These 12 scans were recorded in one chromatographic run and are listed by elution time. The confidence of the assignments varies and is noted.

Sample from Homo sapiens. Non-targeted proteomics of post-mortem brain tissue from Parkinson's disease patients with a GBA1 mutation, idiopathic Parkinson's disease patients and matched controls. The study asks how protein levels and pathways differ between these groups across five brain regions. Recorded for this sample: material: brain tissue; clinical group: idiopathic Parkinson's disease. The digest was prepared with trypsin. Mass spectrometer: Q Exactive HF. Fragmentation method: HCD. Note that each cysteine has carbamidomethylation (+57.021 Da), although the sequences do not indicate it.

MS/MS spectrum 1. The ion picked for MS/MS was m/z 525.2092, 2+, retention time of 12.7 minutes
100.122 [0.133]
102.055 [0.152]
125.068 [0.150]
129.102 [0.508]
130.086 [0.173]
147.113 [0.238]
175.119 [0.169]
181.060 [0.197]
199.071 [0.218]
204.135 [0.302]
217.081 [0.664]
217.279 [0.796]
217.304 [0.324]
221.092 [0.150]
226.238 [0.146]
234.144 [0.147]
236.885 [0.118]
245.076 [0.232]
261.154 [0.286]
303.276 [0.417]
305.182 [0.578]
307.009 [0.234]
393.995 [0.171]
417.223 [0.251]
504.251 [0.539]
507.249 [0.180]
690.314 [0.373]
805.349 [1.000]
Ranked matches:
  DEDGESGGQR | 98%
Bond coverage: 5 of 9
Peaks accounted for:
100.122 [0.133] (unknown)
102.055 [0.152] (immonium E)
125.068 [0.150] (unknown)
129.102 [0.508] (unknown)
130.086 [0.173] (unknown)
147.113 [0.238] (unknown)
175.119 [0.169] (y1)
181.060 [0.197] (unknown)
199.071 [0.218] (unknown)
204.135 [0.302] (unknown)
217.081 [0.664] (a2)
217.279 [0.796] (unknown)
217.304 [0.324] (unknown)
221.092 [0.150] (unknown)
226.238 [0.146] (unknown)
234.144 [0.147] (unknown)
236.885 [0.118] (unknown)
245.076 [0.232] (b2)
261.154 [0.286] (unknown)
303.276 [0.417] (unknown)
305.182 [0.578] (unknown)
307.009 [0.234] (unknown)
393.995 [0.171] (unknown)
417.223 [0.251] (y4)
504.251 [0.539] (y5)
507.249 [0.180] (unknown)
690.314 [0.373] (y7)
805.349 [1.000] (y8)

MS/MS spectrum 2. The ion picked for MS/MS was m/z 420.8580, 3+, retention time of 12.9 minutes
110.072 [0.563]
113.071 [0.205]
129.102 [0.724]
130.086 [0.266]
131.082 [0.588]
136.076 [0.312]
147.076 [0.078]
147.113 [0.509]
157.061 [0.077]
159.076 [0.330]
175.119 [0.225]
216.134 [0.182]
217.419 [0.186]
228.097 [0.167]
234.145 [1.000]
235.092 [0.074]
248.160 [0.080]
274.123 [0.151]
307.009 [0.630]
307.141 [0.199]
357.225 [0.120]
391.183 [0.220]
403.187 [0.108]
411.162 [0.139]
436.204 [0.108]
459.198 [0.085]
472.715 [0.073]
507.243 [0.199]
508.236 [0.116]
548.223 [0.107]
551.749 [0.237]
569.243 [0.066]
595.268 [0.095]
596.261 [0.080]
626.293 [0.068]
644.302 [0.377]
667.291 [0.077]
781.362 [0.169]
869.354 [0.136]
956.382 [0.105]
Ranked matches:
  ASSAYHHASDSK | 99%
Bond coverage: 10 of 11
Peaks accounted for:
110.072 [0.563] (immonium H)
113.071 [0.205] (unknown)
129.102 [0.724] (y1-H2O)
130.086 [0.266] (y1-NH3)
131.082 [0.588] (a2)
136.076 [0.312] (immonium Y)
147.076 [0.078] (unknown)
147.113 [0.509] (y1)
157.061 [0.077] (unknown)
159.076 [0.330] (b2)
175.119 [0.225] (unknown)
216.134 [0.182] (y2-H2O)
217.419 [0.186] (unknown)
228.097 [0.167] (b3-H2O)
234.145 [1.000] (y2)
235.092 [0.074] (unknown)
248.160 [0.080] (unknown)
274.123 [0.151] (unknown)
307.009 [0.630] (unknown)
307.141 [0.199] (unknown)
357.225 [0.120] (unknown)
391.183 [0.220] (y7^2+)
403.187 [0.108] (unknown)
411.162 [0.139] (int. HASD)
436.204 [0.108] (y4)
459.198 [0.085] (int. SAYH)
472.715 [0.073] (y8^2+)
507.243 [0.199] (y5)
508.236 [0.116] (y9^2+)
548.223 [0.107] (unknown)
551.749 [0.237] (y10^2+)
569.243 [0.066] (unknown)
595.268 [0.095] (y11^2+)
596.261 [0.080] (unknown)
626.293 [0.068] (y6-H2O)
644.302 [0.377] (y6)
667.291 [0.077] (unknown)
781.362 [0.169] (y7)
869.354 [0.136] (unknown)
956.382 [0.105] (unknown)

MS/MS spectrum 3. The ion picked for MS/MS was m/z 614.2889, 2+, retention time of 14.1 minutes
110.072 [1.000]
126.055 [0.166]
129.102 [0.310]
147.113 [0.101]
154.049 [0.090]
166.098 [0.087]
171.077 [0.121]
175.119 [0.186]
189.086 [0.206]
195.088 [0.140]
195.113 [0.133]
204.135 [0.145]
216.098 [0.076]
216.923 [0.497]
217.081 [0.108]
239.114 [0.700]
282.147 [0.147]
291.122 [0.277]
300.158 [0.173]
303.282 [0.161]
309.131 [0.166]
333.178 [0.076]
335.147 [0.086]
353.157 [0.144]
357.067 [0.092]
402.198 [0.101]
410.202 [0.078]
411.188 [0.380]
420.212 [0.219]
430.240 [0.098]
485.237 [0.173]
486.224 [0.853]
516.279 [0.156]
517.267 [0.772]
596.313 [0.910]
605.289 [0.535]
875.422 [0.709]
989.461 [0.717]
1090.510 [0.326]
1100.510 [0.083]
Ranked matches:
  HTNPSSSSPGTR | 99%
Bond coverage: 6 of 11
Peaks accounted for:
110.072 [1.000] (immonium H)
126.055 [0.166] (unknown)
129.102 [0.310] (unknown)
147.113 [0.101] (unknown)
154.049 [0.090] (unknown)
166.098 [0.087] (unknown)
171.077 [0.121] (unknown)
175.119 [0.186] (y1)
189.086 [0.206] (unknown)
195.088 [0.140] (unknown)
195.113 [0.133] (unknown)
204.135 [0.145] (unknown)
216.098 [0.076] (int. TN)
216.923 [0.497] (unknown)
217.081 [0.108] (unknown)
239.114 [0.700] (b2)
282.147 [0.147] (unknown)
291.122 [0.277] (unknown)
300.158 [0.173] (unknown)
303.282 [0.161] (unknown)
309.131 [0.166] (unknown)
333.178 [0.076] (unknown)
335.147 [0.086] (b3-H2O)
353.157 [0.144] (b3)
357.067 [0.092] (unknown)
402.198 [0.101] (unknown)
410.202 [0.078] (unknown)
411.188 [0.380] (unknown)
420.212 [0.219] (unknown)
430.240 [0.098] (y4)
485.237 [0.173] (unknown)
486.224 [0.853] (unknown)
516.279 [0.156] (unknown)
517.267 [0.772] (y5)
596.313 [0.910] (unknown)
605.289 [0.535] (p-H2O^2+)
875.422 [0.709] (y9)
989.461 [0.717] (y10)
1090.510 [0.326] (y11)
1100.510 [0.083] (unknown)

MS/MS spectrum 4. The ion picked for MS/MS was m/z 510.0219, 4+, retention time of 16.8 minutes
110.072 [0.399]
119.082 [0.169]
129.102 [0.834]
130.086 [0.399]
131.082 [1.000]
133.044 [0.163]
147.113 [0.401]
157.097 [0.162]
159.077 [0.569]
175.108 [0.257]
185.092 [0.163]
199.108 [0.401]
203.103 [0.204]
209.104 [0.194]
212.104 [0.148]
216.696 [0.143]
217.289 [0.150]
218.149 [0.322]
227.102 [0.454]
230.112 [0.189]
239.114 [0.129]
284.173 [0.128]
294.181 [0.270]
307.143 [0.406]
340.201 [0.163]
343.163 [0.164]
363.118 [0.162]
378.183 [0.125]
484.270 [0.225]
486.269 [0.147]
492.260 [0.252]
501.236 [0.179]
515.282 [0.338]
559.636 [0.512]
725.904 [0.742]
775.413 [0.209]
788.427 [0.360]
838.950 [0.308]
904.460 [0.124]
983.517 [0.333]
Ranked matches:
  SATTPEPNKKPENKPAEAK | 90%
Bond coverage: 7 of 18
Peaks accounted for:
110.072 [0.399] (unknown)
119.082 [0.169] (unknown)
129.102 [0.834] (y1-H2O)
130.086 [0.399] (y1-NH3)
131.082 [1.000] (a2)
133.044 [0.163] (unknown)
147.113 [0.401] (y1)
157.097 [0.162] (unknown)
159.077 [0.569] (b2)
175.108 [0.257] (int. TT-CO)
185.092 [0.163] (int. TT-H2O)
199.108 [0.401] (int. TP)
203.103 [0.204] (int. TT)
209.104 [0.194] (unknown)
212.104 [0.148] (int. PN)
216.696 [0.143] (unknown)
217.289 [0.150] (unknown)
218.149 [0.322] (y2)
227.102 [0.454] (int. PE)
230.112 [0.189] (unknown)
239.114 [0.129] (unknown)
284.173 [0.128] (unknown)
294.181 [0.270] (unknown)
307.143 [0.406] (unknown)
340.201 [0.163] (unknown)
343.163 [0.164] (b4-H2O)
363.118 [0.162] (unknown)
378.183 [0.125] (unknown)
484.270 [0.225] (y13^3+)
486.269 [0.147] (unknown)
492.260 [0.252] (y9^2+)
501.236 [0.179] (unknown)
515.282 [0.338] (y5)
559.636 [0.512] (y15^3+)
725.904 [0.742] (y13^2+)
775.413 [0.209] (unknown)
788.427 [0.360] (unknown)
838.950 [0.308] (y15^2+)
904.460 [0.124] (unknown)
983.517 [0.333] (y9)

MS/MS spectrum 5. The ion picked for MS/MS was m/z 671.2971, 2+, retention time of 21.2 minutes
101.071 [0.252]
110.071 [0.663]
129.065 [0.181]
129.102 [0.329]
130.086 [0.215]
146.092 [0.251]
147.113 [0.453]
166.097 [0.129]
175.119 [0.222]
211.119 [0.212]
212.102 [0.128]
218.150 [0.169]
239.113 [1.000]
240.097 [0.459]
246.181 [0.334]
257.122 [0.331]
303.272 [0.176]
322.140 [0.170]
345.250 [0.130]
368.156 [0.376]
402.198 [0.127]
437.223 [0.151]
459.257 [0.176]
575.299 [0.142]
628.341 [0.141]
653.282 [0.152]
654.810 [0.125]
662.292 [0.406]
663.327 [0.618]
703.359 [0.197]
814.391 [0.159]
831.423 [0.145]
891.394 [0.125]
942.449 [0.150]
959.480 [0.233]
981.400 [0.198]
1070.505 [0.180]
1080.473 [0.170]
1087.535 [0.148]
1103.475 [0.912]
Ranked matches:
  HTPDQSPGMESR | 90%
Bond coverage: 3 of 11
Peaks accounted for:
101.071 [0.252] (immonium Q)
110.071 [0.663] (immonium H)
129.065 [0.181] (unknown)
129.102 [0.329] (unknown)
130.086 [0.215] (unknown)
146.092 [0.251] (unknown)
147.113 [0.453] (unknown)
166.097 [0.129] (unknown)
175.119 [0.222] (y1)
211.119 [0.212] (a2)
212.102 [0.128] (unknown)
218.150 [0.169] (unknown)
239.113 [1.000] (b2)
240.097 [0.459] (unknown)
246.181 [0.334] (unknown)
257.122 [0.331] (unknown)
303.272 [0.176] (unknown)
322.140 [0.170] (unknown)
345.250 [0.130] (unknown)
368.156 [0.376] (unknown)
402.198 [0.127] (unknown)
437.223 [0.151] (unknown)
459.257 [0.176] (unknown)
575.299 [0.142] (unknown)
628.341 [0.141] (unknown)
653.282 [0.152] (unknown)
654.810 [0.125] (unknown)
662.292 [0.406] (p-H2O^2+)
663.327 [0.618] (unknown)
703.359 [0.197] (unknown)
814.391 [0.159] (unknown)
831.423 [0.145] (unknown)
891.394 [0.125] (y8)
942.449 [0.150] (unknown)
959.480 [0.233] (unknown)
981.400 [0.198] (unknown)
1070.505 [0.180] (unknown)
1080.473 [0.170] (unknown)
1087.535 [0.148] (unknown)
1103.475 [0.912] (y10)

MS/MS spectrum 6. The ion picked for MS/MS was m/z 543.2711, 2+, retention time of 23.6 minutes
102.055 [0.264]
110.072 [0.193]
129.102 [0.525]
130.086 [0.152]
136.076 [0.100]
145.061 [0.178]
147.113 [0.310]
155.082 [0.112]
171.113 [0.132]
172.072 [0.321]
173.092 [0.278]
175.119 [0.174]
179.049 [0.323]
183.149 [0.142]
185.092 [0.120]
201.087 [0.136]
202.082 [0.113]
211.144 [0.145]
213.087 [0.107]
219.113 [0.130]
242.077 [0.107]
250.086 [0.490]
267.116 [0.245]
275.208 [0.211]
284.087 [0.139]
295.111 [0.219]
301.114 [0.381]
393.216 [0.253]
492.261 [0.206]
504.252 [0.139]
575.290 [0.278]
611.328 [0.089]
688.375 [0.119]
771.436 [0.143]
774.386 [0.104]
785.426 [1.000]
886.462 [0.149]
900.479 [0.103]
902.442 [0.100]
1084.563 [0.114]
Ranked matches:
  NGEPLASQNR | 99%
Bond coverage: 6 of 9
Peaks accounted for:
102.055 [0.264] (immonium E)
110.072 [0.193] (unknown)
129.102 [0.525] (unknown)
130.086 [0.152] (unknown)
136.076 [0.100] (unknown)
145.061 [0.178] (unknown)
147.113 [0.310] (unknown)
155.082 [0.112] (unknown)
171.113 [0.132] (unknown)
172.072 [0.321] (b2)
173.092 [0.278] (unknown)
175.119 [0.174] (y1)
179.049 [0.323] (unknown)
183.149 [0.142] (unknown)
185.092 [0.120] (unknown)
201.087 [0.136] (unknown)
202.082 [0.113] (unknown)
211.144 [0.145] (unknown)
213.087 [0.107] (unknown)
219.113 [0.130] (unknown)
242.077 [0.107] (unknown)
250.086 [0.490] (unknown)
267.116 [0.245] (unknown)
275.208 [0.211] (unknown)
284.087 [0.139] (b3-NH3)
295.111 [0.219] (unknown)
301.114 [0.381] (b3)
393.216 [0.253] (y7^2+)
492.261 [0.206] (unknown)
504.252 [0.139] (y4)
575.290 [0.278] (y5)
611.328 [0.089] (unknown)
688.375 [0.119] (y6)
771.436 [0.143] (unknown)
774.386 [0.104] (unknown)
785.426 [1.000] (y7)
886.462 [0.149] (unknown)
900.479 [0.103] (unknown)
902.442 [0.100] (unknown)
1084.563 [0.114] (unknown)

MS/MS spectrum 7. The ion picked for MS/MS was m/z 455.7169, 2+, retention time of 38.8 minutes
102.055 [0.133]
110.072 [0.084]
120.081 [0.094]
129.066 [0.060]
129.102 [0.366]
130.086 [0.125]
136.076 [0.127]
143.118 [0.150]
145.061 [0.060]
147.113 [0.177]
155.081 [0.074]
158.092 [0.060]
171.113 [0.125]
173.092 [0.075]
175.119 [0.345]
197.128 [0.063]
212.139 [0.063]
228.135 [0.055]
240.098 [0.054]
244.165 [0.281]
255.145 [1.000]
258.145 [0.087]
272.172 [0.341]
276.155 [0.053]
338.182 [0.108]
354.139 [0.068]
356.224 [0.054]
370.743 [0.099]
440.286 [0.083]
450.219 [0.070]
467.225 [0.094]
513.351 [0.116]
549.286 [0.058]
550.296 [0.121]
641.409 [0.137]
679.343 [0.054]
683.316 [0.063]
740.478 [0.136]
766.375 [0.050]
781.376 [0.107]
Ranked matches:
  SGSEEVFR | 90%
Bond coverage: 4 of 7
Peaks accounted for:
102.055 [0.133] (immonium E)
110.072 [0.084] (unknown)
120.081 [0.094] (immonium F)
129.066 [0.060] (unknown)
129.102 [0.366] (unknown)
130.086 [0.125] (unknown)
136.076 [0.127] (unknown)
143.118 [0.150] (unknown)
145.061 [0.060] (b2)
147.113 [0.177] (unknown)
155.081 [0.074] (unknown)
158.092 [0.060] (y1-NH3)
171.113 [0.125] (unknown)
173.092 [0.075] (unknown)
175.119 [0.345] (y1)
197.128 [0.063] (unknown)
212.139 [0.063] (unknown)
228.135 [0.055] (unknown)
240.098 [0.054] (unknown)
244.165 [0.281] (unknown)
255.145 [1.000] (unknown)
258.145 [0.087] (unknown)
272.172 [0.341] (unknown)
276.155 [0.053] (unknown)
338.182 [0.108] (unknown)
354.139 [0.068] (unknown)
356.224 [0.054] (unknown)
370.743 [0.099] (unknown)
440.286 [0.083] (unknown)
450.219 [0.070] (unknown)
467.225 [0.094] (unknown)
513.351 [0.116] (unknown)
549.286 [0.058] (unknown)
550.296 [0.121] (y4)
641.409 [0.137] (unknown)
679.343 [0.054] (y5)
683.316 [0.063] (unknown)
740.478 [0.136] (unknown)
766.375 [0.050] (y6)
781.376 [0.107] (unknown)

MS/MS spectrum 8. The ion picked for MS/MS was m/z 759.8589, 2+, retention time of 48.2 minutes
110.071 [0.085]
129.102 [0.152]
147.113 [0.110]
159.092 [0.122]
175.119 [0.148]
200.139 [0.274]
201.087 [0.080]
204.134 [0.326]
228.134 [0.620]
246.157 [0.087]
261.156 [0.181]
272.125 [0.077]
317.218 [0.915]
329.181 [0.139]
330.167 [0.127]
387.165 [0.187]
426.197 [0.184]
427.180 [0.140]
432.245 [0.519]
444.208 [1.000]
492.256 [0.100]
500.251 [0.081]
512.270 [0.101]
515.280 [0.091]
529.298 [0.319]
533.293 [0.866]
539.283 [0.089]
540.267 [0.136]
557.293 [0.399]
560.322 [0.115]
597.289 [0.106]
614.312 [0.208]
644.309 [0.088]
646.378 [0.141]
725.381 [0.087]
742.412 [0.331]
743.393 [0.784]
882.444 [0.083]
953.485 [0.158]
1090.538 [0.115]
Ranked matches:
  DGGAQHAQYVGPYR | 90%
Bond coverage: 5 of 13
Peaks accounted for:
110.071 [0.085] (immonium H)
129.102 [0.152] (unknown)
147.113 [0.110] (unknown)
159.092 [0.122] (unknown)
175.119 [0.148] (y1)
200.139 [0.274] (unknown)
201.087 [0.080] (unknown)
204.134 [0.326] (unknown)
228.134 [0.620] (unknown)
246.157 [0.087] (unknown)
261.156 [0.181] (unknown)
272.125 [0.077] (unknown)
317.218 [0.915] (unknown)
329.181 [0.139] (unknown)
330.167 [0.127] (unknown)
387.165 [0.187] (unknown)
426.197 [0.184] (unknown)
427.180 [0.140] (unknown)
432.245 [0.519] (unknown)
444.208 [1.000] (unknown)
492.256 [0.100] (y4)
500.251 [0.081] (unknown)
512.270 [0.101] (unknown)
515.280 [0.091] (unknown)
529.298 [0.319] (unknown)
533.293 [0.866] (unknown)
539.283 [0.089] (unknown)
540.267 [0.136] (unknown)
557.293 [0.399] (unknown)
560.322 [0.115] (unknown)
597.289 [0.106] (unknown)
614.312 [0.208] (unknown)
644.309 [0.088] (unknown)
646.378 [0.141] (unknown)
725.381 [0.087] (unknown)
742.412 [0.331] (unknown)
743.393 [0.784] (unknown)
882.444 [0.083] (y7)
953.485 [0.158] (y8)
1090.538 [0.115] (y9)

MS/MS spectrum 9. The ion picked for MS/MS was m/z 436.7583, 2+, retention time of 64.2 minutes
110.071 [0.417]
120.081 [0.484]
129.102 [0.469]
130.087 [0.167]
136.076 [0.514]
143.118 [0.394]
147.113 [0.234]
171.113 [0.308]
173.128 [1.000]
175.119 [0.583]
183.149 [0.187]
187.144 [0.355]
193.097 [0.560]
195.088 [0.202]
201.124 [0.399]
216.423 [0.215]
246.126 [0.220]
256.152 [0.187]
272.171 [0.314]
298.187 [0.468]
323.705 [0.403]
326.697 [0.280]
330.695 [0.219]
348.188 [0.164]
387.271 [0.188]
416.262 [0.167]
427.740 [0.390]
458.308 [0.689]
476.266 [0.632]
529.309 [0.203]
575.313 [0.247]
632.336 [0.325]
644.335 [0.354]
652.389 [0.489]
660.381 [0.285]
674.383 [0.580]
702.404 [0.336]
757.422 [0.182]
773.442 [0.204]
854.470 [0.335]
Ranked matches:
  VAALEIEK | 90%
Bond coverage: 3 of 7
Peaks accounted for:
110.071 [0.417] (unknown)
120.081 [0.484] (unknown)
129.102 [0.469] (y1-H2O)
130.087 [0.167] (y1-NH3)
136.076 [0.514] (unknown)
143.118 [0.394] (a2)
147.113 [0.234] (y1)
171.113 [0.308] (b2)
173.128 [1.000] (unknown)
175.119 [0.583] (unknown)
183.149 [0.187] (unknown)
187.144 [0.355] (unknown)
193.097 [0.560] (unknown)
195.088 [0.202] (unknown)
201.124 [0.399] (unknown)
216.423 [0.215] (unknown)
246.126 [0.220] (unknown)
256.152 [0.187] (unknown)
272.171 [0.314] (unknown)
298.187 [0.468] (unknown)
323.705 [0.403] (unknown)
326.697 [0.280] (unknown)
330.695 [0.219] (unknown)
348.188 [0.164] (unknown)
387.271 [0.188] (unknown)
416.262 [0.167] (unknown)
427.740 [0.390] (unknown)
458.308 [0.689] (unknown)
476.266 [0.632] (unknown)
529.309 [0.203] (unknown)
575.313 [0.247] (unknown)
632.336 [0.325] (unknown)
644.335 [0.354] (unknown)
652.389 [0.489] (unknown)
660.381 [0.285] (unknown)
674.383 [0.580] (unknown)
702.404 [0.336] (y6)
757.422 [0.182] (unknown)
773.442 [0.204] (y7)
854.470 [0.335] (unknown)
Probable second peptide in the scan: QDLPPLDEKPR, 3+, precursor 436.57. Ions: y1 175.12, y2 272.17, y4 529.31, y5 644.34, y6 757.42, y7 854.47

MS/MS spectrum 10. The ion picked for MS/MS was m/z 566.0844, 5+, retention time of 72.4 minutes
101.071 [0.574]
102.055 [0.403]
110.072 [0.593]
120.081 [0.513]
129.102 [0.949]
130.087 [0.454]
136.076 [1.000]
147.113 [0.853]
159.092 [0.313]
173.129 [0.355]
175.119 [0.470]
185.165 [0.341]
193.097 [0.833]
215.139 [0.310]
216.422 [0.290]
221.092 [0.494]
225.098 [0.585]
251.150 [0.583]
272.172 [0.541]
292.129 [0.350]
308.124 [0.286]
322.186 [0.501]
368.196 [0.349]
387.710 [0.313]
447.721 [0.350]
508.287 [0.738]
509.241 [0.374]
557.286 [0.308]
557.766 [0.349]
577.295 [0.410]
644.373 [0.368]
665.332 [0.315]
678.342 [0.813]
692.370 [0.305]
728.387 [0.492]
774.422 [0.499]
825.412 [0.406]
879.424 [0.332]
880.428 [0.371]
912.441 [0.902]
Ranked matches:
  SHSPTHTPTPETKPPTEDELQQQIK | 60%
  something unlisted | 40%
Peaks accounted for:
101.071 [0.574] (immonium Q)
102.055 [0.403] (immonium E)
110.072 [0.593] (immonium H)
120.081 [0.513] (unknown)
129.102 [0.949] (y1-H2O)
130.087 [0.454] (y1-NH3)
136.076 [1.000] (unknown)
147.113 [0.853] (y1)
159.092 [0.313] (unknown)
173.129 [0.355] (unknown)
175.119 [0.470] (unknown)
185.165 [0.341] (unknown)
193.097 [0.833] (unknown)
215.139 [0.310] (unknown)
216.422 [0.290] (unknown)
221.092 [0.494] (unknown)
225.098 [0.585] (b2)
251.150 [0.583] (unknown)
272.172 [0.541] (unknown)
292.129 [0.350] (unknown)
308.124 [0.286] (unknown)
322.186 [0.501] (unknown)
368.196 [0.349] (unknown)
387.710 [0.313] (unknown)
447.721 [0.350] (unknown)
508.287 [0.738] (unknown)
509.241 [0.374] (unknown)
557.286 [0.308] (unknown)
557.766 [0.349] (unknown)
577.295 [0.410] (unknown)
644.373 [0.368] (y5)
665.332 [0.315] (unknown)
678.342 [0.813] (unknown)
692.370 [0.305] (unknown)
728.387 [0.492] (unknown)
774.422 [0.499] (unknown)
825.412 [0.406] (unknown)
879.424 [0.332] (unknown)
880.428 [0.371] (unknown)
912.441 [0.902] (unknown)

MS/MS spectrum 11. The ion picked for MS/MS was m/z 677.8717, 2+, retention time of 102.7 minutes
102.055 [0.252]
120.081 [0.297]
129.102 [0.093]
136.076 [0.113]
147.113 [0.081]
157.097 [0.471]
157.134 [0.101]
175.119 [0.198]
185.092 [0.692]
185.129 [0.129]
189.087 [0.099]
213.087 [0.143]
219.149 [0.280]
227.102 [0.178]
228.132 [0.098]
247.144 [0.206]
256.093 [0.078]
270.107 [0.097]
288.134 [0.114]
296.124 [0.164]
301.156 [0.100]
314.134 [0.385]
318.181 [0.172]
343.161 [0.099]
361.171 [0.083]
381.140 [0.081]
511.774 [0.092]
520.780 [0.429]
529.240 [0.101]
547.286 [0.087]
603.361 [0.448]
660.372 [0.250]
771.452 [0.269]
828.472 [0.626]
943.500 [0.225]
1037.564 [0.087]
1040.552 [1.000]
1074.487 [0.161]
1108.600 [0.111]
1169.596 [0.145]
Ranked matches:
  VFASTGYGIAIQK | 90%
Bond coverage: 3 of 12
Peaks accounted for:
102.055 [0.252] (unknown)
120.081 [0.297] (immonium F)
129.102 [0.093] (y1-H2O)
136.076 [0.113] (immonium Y)
147.113 [0.081] (y1)
157.097 [0.471] (unknown)
157.134 [0.101] (unknown)
175.119 [0.198] (unknown)
185.092 [0.692] (unknown)
185.129 [0.129] (unknown)
189.087 [0.099] (unknown)
213.087 [0.143] (unknown)
219.149 [0.280] (a2)
227.102 [0.178] (unknown)
228.132 [0.098] (unknown)
247.144 [0.206] (b2)
256.093 [0.078] (unknown)
270.107 [0.097] (unknown)
288.134 [0.114] (unknown)
296.124 [0.164] (unknown)
301.156 [0.100] (unknown)
314.134 [0.385] (unknown)
318.181 [0.172] (b3)
343.161 [0.099] (unknown)
361.171 [0.083] (unknown)
381.140 [0.081] (unknown)
511.774 [0.092] (unknown)
520.780 [0.429] (unknown)
529.240 [0.101] (unknown)
547.286 [0.087] (unknown)
603.361 [0.448] (unknown)
660.372 [0.250] (unknown)
771.452 [0.269] (unknown)
828.472 [0.626] (unknown)
943.500 [0.225] (unknown)
1037.564 [0.087] (y10)
1040.552 [1.000] (unknown)
1074.487 [0.161] (unknown)
1108.600 [0.111] (y11)
1169.596 [0.145] (unknown)
Probable second peptide in the scan: SPEPDGPAPAFLR, 2+, precursor 677.34. Ions: y1 175.12, b2 185.09, b3 314.13, y5 603.36, y7 771.45, y8 828.47, y9 943.50, y10 1040.55, y11 1169.60

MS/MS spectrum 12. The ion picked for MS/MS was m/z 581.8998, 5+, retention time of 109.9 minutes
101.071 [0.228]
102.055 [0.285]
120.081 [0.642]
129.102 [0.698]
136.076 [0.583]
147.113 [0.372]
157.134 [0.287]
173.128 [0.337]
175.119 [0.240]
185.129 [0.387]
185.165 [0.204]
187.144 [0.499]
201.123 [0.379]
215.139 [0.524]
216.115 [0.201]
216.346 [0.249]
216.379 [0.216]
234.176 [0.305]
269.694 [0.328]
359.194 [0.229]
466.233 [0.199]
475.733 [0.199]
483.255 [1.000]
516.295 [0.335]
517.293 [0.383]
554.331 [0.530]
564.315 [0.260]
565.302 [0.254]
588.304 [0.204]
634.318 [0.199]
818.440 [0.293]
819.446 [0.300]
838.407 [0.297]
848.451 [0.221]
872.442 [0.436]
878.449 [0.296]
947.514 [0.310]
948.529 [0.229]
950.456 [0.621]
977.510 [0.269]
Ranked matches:
  RKPIAGGGGFSDKDLEDIVGGGEYKPDK | 60%
  something unlisted | 40%
Peaks accounted for:
101.071 [0.228] (unknown)
102.055 [0.285] (immonium E)
120.081 [0.642] (immonium F)
129.102 [0.698] (y1-H2O)
136.076 [0.583] (immonium Y)
147.113 [0.372] (y1)
157.134 [0.287] (unknown)
173.128 [0.337] (unknown)
175.119 [0.240] (unknown)
185.129 [0.387] (unknown)
185.165 [0.204] (unknown)
187.144 [0.499] (unknown)
201.123 [0.379] (unknown)
215.139 [0.524] (unknown)
216.115 [0.201] (unknown)
216.346 [0.249] (unknown)
216.379 [0.216] (unknown)
234.176 [0.305] (unknown)
269.694 [0.328] (unknown)
359.194 [0.229] (y3)
466.233 [0.199] (unknown)
475.733 [0.199] (y9^2+)
483.255 [1.000] (unknown)
516.295 [0.335] (unknown)
517.293 [0.383] (unknown)
554.331 [0.530] (unknown)
564.315 [0.260] (unknown)
565.302 [0.254] (unknown)
588.304 [0.204] (y16^3+)
634.318 [0.199] (unknown)
818.440 [0.293] (unknown)
819.446 [0.300] (unknown)
838.407 [0.297] (unknown)
848.451 [0.221] (unknown)
872.442 [0.436] (b17^2+)
878.449 [0.296] (unknown)
947.514 [0.310] (unknown)
948.529 [0.229] (unknown)
950.456 [0.621] (y9)
977.510 [0.269] (unknown)